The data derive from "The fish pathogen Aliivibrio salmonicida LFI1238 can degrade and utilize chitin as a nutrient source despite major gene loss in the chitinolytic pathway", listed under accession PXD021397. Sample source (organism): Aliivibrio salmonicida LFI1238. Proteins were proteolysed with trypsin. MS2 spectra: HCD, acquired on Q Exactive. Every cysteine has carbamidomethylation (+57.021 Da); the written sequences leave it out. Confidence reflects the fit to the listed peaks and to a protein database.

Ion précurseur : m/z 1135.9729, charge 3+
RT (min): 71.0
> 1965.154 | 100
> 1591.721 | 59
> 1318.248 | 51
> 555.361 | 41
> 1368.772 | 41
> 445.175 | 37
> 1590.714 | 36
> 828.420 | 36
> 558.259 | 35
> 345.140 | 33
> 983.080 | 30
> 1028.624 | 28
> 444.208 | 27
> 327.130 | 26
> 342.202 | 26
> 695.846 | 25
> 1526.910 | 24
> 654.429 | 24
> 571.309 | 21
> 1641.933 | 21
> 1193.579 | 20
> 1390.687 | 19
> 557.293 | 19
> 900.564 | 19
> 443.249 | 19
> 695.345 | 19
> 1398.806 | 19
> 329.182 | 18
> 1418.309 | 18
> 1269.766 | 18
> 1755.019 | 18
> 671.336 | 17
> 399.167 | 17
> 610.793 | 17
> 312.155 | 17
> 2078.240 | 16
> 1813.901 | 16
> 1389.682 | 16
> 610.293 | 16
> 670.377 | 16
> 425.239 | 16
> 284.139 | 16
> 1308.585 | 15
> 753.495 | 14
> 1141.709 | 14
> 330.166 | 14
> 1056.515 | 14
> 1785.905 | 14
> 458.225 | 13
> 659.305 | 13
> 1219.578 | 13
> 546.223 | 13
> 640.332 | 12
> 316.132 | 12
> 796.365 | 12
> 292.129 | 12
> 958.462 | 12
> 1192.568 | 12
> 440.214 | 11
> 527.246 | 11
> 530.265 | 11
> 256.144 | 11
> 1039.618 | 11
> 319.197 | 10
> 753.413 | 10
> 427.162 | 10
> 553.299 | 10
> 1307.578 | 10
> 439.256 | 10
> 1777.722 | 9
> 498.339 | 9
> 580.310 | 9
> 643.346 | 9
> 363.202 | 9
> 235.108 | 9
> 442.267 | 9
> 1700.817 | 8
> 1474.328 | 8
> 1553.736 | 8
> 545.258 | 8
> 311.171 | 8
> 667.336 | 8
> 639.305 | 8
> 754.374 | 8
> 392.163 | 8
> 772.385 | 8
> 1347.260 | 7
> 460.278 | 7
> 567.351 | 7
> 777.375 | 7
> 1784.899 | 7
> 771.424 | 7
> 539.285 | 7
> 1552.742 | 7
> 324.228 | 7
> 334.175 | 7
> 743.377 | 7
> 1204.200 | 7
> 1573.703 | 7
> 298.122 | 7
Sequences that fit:
1) IIDTQVTPMSEILPILDKEQIQFVVGPLIR (0.99)
Elemental formula: C156H261N37O45S
Explained intensity: 52%
Source protein: Penicillin-binding protein activator LpoA (lpoA, B6ELI5)
Taxon: Aliivibrio salmonicida
Order not shown by the fragments: I1-D3, P8-M9, S10-I12, P14-I15, P27-R30
Annotated peaks: 298.122 = PMS-H2O internal | 312.155 = IDT-H2O internal | 316.132 = PMS internal | 324.228 = ILP internal | 327.130 = DTQ-H2O internal | 330.166 = IDT internal | 342.202 = b3 | 345.140 = DTQ internal | 425.239 = b4-H2O | 439.256 = PILD internal | 443.249 = b4 | 445.175 = PMSE internal | 458.225 = IDTQ internal | 498.339 = y4 | 553.299 = b5-H2O | 555.361 = y5 | 558.259 = PMSEI internal | 567.351 = PILDK internal | 571.309 = b5 | 654.429 = y6 | 670.377 = b6 | 753.413 = b7-H2O | 753.495 = y7 | 771.424 = b7 | 900.564 = y8 | 983.080 = y17++ | 1028.624 = y9 | 1039.618 = y18++ | 1141.709 = y10 | 1204.200 = y21++ | 1269.766 = y11 | 1318.248 = y23++ | 1368.772 = y24++ | 1398.806 = y12 | 1418.309 = y25++ | 1526.910 = y13 | 1641.933 = y14 | 1755.019 = y15 | 1965.154 = y17 | 2078.240 = y18
Likely co-fragmented peptide: SQLDRIDPMYLGYFIPWDSFTNYNFATK (3+), giving 319.197 = y3 | 329.182 = b3 | 444.208 = b4 | 580.310 = y5 | 743.377 = y6 | 828.420 = b7 | 958.462 = y8 | 1056.515 = b9 | 1192.568 = y10 | 1219.578 = b10 | 1389.682 = b12 | 1552.742 = b13 | 1590.714 = y13